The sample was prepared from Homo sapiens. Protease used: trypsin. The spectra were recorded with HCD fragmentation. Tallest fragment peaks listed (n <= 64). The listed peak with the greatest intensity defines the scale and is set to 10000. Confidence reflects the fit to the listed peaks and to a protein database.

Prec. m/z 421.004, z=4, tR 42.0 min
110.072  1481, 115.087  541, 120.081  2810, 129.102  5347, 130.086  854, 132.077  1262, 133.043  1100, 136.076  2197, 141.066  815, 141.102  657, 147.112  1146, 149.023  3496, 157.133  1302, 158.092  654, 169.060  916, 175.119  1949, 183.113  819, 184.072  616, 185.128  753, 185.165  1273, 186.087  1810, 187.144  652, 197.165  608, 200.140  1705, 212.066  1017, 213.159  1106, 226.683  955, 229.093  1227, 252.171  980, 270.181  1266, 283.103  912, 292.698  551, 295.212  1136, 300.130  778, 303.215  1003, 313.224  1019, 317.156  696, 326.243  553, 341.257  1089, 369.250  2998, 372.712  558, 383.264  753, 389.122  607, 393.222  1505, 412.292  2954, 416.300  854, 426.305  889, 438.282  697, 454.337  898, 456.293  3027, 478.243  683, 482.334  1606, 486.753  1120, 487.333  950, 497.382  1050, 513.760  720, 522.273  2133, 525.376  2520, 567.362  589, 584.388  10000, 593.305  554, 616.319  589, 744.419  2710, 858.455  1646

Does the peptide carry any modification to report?
Yes, it has carbamidomethylation on C10.

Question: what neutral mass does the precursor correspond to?
It is 1679.987 Da, since (m/z − 1.00728) × 4 gives that value.

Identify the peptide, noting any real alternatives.
AKLVILANNC(cam)PALRK
Certainty: almost certain, 99%

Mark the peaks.
ion	m/z
y1-H2O	129.102
y1-NH3	130.086
imm. C(cam)	133.043
y1	147.112
b2-NH3	183.113
b2	200.140
y5++	292.698
b3-H2O	295.212
internal-ANN	300.130
y2	303.215
b3	313.224
internal-LVI	326.243
internal-KLV	341.257
y6++	372.712
internal-NNC(cam)	389.122
b4	412.292
y3	416.300
internal-PALR	438.282
internal-KLVI	454.337
y8-NH3++	478.243
y8++	486.753
y4	487.333
a5	497.382
y9-NH3++	513.760
y9++	522.273
b5	525.376
y5-NH3	567.362
y5	584.388
y6	744.419
y7	858.455

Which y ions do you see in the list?
y1, y2, y3, y4, y5, y6, y7, y8 and y9.

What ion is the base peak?
That's y5 at m/z 584.388, in other words the last 5 residues (PALRK), charge 1+.

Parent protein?
Large ribosomal subunit protein eL30 (RPL30, P62888), residues 43 to 57.